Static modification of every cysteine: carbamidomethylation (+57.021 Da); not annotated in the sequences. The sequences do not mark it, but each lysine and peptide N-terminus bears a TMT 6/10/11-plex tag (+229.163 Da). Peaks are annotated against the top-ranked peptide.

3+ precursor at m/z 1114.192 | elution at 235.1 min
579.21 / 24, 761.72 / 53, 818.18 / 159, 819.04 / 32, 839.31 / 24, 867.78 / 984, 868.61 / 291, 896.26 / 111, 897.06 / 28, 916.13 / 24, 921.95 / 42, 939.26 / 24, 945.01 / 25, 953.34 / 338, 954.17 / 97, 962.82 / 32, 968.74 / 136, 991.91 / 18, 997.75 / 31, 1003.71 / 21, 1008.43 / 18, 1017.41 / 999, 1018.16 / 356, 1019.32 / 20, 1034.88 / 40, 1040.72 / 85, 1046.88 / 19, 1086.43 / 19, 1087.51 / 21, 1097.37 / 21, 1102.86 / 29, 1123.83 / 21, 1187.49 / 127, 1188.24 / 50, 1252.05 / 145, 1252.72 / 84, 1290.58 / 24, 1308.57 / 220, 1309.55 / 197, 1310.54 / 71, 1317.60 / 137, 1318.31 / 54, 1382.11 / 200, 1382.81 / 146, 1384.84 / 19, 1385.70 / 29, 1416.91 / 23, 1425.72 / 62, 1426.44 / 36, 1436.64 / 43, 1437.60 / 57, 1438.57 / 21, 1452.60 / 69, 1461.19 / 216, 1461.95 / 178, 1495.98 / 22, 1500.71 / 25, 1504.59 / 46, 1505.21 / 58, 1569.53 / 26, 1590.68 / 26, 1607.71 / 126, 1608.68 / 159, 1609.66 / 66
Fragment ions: 579.21 is y5; 839.31 is y7 +ME; 1308.57 is y11; 1436.64 is y12 +Q; 1607.71 is y14 +GN; 1384.84 is b10; 818.18 is b12(2+) +HI; 867.78 is b13(2+) +V; 896.26 is b14(2+) +G; 953.34 is b15(2+) +N; 1017.41 is b16(2+) +Q; 1187.49 is b19(2+) +PDQ; 1252.05 is b20(2+) +E; 1317.60 is b21(2+) +M; 1382.11 is b22(2+) +E; 1461.19 is b24(2+) +SA; 1290.58 is y11-H2O; 1590.68 is y14-NH3; 1252.72 is b9-NH3; 1309.55 is y11 isotope
Possible identities:
* LPSCNLEIIDHIVGNQPDQEMESASEW: confident
Mods: only the fixed ones
Molecular formula: C140[13C]4H223N36[15N]O50S2
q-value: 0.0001
Protein match: 4-hydroxyphenylpyruvate dioxygenase (Hpd, P32755)
Observed mass: 3339.554 Da
Order not shown by the fragments: L1-D10, H11-I12, P17-Q19, S23-A24, S25-W27

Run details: Sample origin: Rattus norvegicus. Conditions of this sample: strain: Han Wistar (RjHan:WI); time: 12 weeks on diet; diet: CDAA and CSAA animals mixed in one TMT plex. Protease: trypsin. The instrument was Orbitrap Fusion Lumos, and the fragmentation method was CID. Low-resolution MS/MS; allow 0.5 m/z on fragment masses.